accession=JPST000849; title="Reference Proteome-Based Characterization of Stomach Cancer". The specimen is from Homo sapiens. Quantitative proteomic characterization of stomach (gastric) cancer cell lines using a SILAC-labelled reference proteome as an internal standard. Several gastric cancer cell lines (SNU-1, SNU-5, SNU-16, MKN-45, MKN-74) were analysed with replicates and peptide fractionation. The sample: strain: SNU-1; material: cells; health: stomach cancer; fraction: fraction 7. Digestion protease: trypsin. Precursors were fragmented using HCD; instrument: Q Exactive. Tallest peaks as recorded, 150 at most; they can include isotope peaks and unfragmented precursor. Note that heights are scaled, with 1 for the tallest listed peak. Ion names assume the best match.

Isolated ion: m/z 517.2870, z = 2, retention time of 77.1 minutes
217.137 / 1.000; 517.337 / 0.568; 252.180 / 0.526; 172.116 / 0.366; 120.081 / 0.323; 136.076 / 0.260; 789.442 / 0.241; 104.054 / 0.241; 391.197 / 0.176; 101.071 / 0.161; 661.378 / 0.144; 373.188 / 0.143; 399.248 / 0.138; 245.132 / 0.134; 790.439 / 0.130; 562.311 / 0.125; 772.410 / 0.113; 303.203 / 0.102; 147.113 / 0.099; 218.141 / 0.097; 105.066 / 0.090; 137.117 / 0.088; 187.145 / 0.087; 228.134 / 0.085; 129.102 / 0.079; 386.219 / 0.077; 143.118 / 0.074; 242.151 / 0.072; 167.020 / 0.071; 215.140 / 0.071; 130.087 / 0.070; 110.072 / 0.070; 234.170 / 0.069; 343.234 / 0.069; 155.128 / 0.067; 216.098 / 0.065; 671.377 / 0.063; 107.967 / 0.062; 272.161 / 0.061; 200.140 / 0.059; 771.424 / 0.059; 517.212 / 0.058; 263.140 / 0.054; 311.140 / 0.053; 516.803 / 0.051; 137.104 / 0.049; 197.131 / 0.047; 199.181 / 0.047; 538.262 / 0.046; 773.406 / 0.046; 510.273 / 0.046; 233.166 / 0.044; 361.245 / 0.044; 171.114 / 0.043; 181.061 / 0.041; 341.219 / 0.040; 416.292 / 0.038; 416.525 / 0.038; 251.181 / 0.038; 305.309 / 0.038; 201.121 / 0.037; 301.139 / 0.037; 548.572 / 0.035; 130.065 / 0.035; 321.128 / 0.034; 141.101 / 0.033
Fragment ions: 155.128 (y1); 252.180 (y2); 399.248 (y3); 562.311 (y4); 661.378 (y5); 789.442 (y6); 245.132 (b2); 373.188 (b3); 137.117 (y1-H2O); 234.170 (y2-H2O); 772.410 (y6-NH3); 217.137 (a2); 200.140 (int QV-CO); 228.134 (int QV); 242.151 (int IQ); 263.140 (int VY); 311.140 (int YF); 341.219 (int IQV); 391.197 (int QVY); 101.071 (immonium Q); 104.054 (immonium M); 120.081 (immonium F); 136.076 (immonium Y); 218.141 (a2 isotope); 773.406 (y6-NH3 isotope); 790.439 (y6 isotope)
Best hit: MIQVYFPK[Label:13C(6)15N(2)]
Certainty: 0.99
Modifications: a heavy SILAC label on K8
Precursor error: +3.6 ppm
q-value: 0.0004
From protein: Small ribosomal subunit protein mS22 (MRPS22, P82650)
Taxon: Homo sapiens